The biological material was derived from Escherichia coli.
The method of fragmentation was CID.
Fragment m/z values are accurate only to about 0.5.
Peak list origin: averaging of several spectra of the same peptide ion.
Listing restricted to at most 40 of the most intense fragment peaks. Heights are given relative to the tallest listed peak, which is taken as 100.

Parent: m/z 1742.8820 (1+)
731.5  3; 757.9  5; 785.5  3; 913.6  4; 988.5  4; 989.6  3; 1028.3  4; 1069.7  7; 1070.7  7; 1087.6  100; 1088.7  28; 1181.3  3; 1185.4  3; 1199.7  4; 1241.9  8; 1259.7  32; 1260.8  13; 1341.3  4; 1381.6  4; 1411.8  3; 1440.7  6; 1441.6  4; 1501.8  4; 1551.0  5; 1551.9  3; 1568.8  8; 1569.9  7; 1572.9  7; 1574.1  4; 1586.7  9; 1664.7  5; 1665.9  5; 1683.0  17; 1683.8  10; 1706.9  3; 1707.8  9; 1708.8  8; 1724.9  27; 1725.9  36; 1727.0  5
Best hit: VAALEGDVLGSYQHGAR (99%)
Calculated mass: 1741.8747 Da
Intensity explained: 65%
Backbone bonds with an ion: 6 of 16
Assigned peaks: y(9) (988.5), y(9) 13C (989.6), y(10) (1087.6), y(10) 13C (1088.7), y(12) (1259.7), y(12) 13C (1260.8), b(14) (1440.7), b(14) 13C (1441.6), y(14) (1501.8), b(16) (1568.8), b(16) 13C (1569.9), prec-H2O (1724.9), prec-NH3 (1725.9)